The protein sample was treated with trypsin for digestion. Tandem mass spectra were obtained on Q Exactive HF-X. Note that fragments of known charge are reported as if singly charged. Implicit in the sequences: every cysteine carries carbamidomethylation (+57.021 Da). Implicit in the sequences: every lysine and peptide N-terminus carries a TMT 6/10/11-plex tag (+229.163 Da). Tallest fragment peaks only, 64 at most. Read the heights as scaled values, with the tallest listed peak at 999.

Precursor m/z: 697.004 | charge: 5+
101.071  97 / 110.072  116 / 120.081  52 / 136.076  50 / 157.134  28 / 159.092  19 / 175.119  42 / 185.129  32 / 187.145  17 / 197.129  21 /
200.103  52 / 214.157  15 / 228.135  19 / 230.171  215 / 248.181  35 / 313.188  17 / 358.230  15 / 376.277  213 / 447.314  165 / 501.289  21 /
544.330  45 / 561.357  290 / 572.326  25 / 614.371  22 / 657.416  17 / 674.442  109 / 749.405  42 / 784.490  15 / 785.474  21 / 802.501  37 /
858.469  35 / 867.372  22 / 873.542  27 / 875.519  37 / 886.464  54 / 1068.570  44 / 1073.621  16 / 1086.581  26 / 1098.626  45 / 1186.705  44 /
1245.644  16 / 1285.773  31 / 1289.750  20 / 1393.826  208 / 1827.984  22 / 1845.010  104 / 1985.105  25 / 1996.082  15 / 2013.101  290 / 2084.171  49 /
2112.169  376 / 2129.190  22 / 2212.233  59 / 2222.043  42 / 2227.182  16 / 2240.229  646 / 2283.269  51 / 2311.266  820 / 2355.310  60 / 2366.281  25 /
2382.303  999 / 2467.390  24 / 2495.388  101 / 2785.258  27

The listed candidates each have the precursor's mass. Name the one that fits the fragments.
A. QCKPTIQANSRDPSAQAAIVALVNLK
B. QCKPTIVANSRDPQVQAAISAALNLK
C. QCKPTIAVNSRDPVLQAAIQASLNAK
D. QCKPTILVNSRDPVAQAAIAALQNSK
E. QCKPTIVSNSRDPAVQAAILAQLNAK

Answer: E
b and y ions that find a matching peak: 5 for A, 7 for B, 8 for C, 5 for D and 19 for E.

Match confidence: 99%
Fragment matches: 101.071 is imm Q, 157.134 is int AI-CO, 185.129 is int AI, 200.103 is int QA, 228.135 is int VQ, 230.171 is tag ion, 313.188 is int LAQ, 358.230 is b1, 376.277 is y1, 447.314 is y2, 544.330 is y3-NH3, 561.357 is y3, 657.416 is y4-NH3, 674.442 is y4, 785.474 is y5-NH3, 802.501 is y5, 873.542 is y6, 875.519 is b3, 1073.621 is b5, 1098.626 is y19^2, 1186.705 is b6, 1285.773 is b7, 1827.984 is b12-NH3, 1845.010 is b12, 1985.105 is a14, 1996.082 is b14-NH3, 2013.101 is b14, 2084.171 is a15, 2112.169 is b15, 2212.233 is a16, 2240.229 is b16, 2283.269 is a17, 2311.266 is b17, 2382.303 is b18, 2467.390 is a19, 2495.388 is b19